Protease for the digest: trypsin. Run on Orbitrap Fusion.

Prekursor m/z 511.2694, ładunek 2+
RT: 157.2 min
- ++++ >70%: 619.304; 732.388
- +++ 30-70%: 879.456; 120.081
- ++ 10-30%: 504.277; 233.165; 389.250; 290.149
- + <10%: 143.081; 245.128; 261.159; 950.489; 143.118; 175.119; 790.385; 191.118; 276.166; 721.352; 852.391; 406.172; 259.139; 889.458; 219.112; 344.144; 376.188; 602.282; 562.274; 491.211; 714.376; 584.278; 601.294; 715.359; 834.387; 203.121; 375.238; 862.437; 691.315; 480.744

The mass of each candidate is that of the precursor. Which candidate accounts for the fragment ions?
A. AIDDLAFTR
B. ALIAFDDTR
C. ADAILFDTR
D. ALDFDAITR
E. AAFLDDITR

E

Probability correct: 0.99
Ions assigned: 120.081 is immonium F | 143.081 is b2 | 175.119 is y1 | 191.118 is internal AF-28 | 219.112 is internal AF | 233.165 is internal FL-28 | 259.139 is y2-17 | 261.159 is internal FL | 276.166 is y2 | 290.149 is b3 | 344.144 is internal LDD | 376.188 is internal FLD | 389.250 is y3 | 491.211 is internal FLDD | 504.277 is y4 | 601.294 is y5-18 | 602.282 is y5-17 | 619.304 is y5 | 714.376 is y6-18 | 715.359 is y6-17 | 732.388 is y6 | 862.437 is y7-17 | 879.456 is y7 | 950.489 is y8